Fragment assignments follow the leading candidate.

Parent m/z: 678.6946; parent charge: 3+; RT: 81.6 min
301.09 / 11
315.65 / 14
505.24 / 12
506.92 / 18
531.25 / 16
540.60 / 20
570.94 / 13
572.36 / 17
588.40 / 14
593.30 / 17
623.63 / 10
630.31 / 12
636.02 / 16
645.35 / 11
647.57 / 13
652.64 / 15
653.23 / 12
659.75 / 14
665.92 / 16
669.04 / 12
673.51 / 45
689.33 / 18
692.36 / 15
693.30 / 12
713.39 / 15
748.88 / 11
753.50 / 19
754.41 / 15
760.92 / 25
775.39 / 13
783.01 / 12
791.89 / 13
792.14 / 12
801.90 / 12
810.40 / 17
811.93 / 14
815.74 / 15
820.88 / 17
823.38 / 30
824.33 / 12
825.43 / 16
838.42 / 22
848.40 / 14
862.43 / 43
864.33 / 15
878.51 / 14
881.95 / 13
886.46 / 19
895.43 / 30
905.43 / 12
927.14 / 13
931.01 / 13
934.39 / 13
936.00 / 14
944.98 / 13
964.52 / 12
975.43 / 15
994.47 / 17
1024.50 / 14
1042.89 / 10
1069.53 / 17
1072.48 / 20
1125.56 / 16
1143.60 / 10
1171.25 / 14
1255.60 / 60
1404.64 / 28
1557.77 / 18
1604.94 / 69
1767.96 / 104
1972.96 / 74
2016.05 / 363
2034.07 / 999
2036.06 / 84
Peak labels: b14++ at 838.42, y8 at 878.51, y14 at 1604.94, y15 at 1767.96
Likeliest peptide: EHYVDLKDRPFFAGLVK, high
PTMs: none
Formula: C96H144N24O25
Mass error: -5.6 ppm
Bond coverage: 4 of 16
Order taken from the database: E1-H2, V4-R9, P10-G14, L15-K17

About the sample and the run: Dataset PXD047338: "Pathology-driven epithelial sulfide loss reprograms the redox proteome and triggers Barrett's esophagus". In terms of species, the sample is from Homo sapiens. Biopsies lysed in HEN buffer with NBF-Cl; persulfidated proteins enriched (dimedone-based switch) or total proteome after methanol/chloroform precipitation; trypsin digestion, HLB desalting; nanoLC C18 gradient, timsTOF Pro 2 PASEF DDA; PEAKS Online. Experimental condition: material: esophageal biopsy. The proteins were cleaved with trypsin. Recorded on timsTOF Pro 2.